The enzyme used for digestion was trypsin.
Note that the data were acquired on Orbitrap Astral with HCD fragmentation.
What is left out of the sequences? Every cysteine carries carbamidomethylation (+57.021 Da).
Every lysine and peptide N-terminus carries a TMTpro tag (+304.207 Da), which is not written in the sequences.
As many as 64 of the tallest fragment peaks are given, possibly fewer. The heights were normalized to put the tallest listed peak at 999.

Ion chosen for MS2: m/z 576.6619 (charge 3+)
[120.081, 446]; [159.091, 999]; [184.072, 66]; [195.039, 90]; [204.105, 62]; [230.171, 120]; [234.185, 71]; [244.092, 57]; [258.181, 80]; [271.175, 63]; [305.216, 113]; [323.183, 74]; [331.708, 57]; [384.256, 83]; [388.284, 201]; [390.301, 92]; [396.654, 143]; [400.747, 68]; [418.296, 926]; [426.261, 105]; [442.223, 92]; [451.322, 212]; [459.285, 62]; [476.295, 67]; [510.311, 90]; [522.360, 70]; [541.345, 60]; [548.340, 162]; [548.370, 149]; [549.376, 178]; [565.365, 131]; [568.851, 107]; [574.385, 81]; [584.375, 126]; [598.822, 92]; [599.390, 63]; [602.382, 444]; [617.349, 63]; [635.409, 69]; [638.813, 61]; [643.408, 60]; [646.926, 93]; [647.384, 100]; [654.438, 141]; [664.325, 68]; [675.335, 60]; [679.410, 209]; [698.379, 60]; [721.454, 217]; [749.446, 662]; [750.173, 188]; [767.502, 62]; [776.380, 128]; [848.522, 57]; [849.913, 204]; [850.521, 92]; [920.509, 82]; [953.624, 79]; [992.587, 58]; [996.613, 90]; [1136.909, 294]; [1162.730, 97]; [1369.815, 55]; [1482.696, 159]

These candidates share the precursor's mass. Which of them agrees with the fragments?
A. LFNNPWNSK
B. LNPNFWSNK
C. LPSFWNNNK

Answer: C
In terms of matched b and y ions, the counts are 4 for A, 4 for B and 6 for C.

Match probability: 99%
Ions assigned:
ion	m/z
immonium F	120.081
immonium W	159.091
tag ion	305.216
a1	390.301
b1	418.296
y1	451.322
y2-NH3	548.340
y2	565.365
a3	574.385
b3-H2O	584.375
b3	602.382
y3	679.410
a4	721.454
b4	749.446